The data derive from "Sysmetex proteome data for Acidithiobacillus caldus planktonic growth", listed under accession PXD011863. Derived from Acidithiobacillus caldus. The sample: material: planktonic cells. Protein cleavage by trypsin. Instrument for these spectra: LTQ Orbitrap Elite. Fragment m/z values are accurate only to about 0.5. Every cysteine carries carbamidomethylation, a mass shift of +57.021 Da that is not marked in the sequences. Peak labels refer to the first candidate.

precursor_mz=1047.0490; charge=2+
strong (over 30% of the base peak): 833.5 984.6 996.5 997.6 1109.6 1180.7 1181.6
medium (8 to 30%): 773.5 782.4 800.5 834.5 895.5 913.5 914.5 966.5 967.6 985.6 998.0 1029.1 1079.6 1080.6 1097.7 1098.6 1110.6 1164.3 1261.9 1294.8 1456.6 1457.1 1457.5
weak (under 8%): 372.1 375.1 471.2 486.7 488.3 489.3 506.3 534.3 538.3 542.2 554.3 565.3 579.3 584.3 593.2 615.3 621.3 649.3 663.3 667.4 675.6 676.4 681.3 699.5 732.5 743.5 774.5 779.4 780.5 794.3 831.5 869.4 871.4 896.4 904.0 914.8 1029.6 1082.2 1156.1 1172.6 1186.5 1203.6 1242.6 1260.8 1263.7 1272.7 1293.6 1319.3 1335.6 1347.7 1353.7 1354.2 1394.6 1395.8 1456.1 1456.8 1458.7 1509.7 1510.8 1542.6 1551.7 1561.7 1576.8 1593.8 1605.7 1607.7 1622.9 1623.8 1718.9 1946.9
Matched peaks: 375.1 -> y(3), 488.3 -> y(4), 584.3 -> b(5), 681.3 -> b(6)-H2O, 699.5 -> b(6), 782.4 -> b(7)-H2O, 800.5 -> b(7), 833.5 -> y(7), 834.5 -> y(7) M+1, 895.5 -> b(8)-H2O, 896.4 -> b(8)-H2O M+1, 913.5 -> b(8), 914.5 -> b(8) M+1, 966.5 -> b(9)-H2O, 967.6 -> b(9)-H2O M+1, 984.6 -> b(9), 985.6 -> b(9) M+1, 996.5 -> y(8), 997.6 -> y(8) M+1, 1079.6 -> b(10)-H2O, 1080.6 -> b(10)-H2O M+1, 1097.7 -> b(10), 1109.6 -> y(9), 1110.6 -> y(9) M+1, 1180.7 -> y(10), 1181.6 -> y(10) M+1, 1242.6 -> b(11)-H2O, 1260.8 -> b(11), 1347.7 -> b(12), 1509.7 -> y(13), 1510.8 -> y(13) M+1, 1605.7 -> b(14), 1622.9 -> y(14), 1623.8 -> y(14) M+1, 1946.9 -> b(17)
Likeliest peptide: VEELLDTIAIYSEELVEK [0.99]
Modifications: none
Chemical formula: C94H153N19O34
Precursor mass error: +0.3 ppm
Bonds covered: 12 of 17
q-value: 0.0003
Measured neutral mass: 2092.083 Da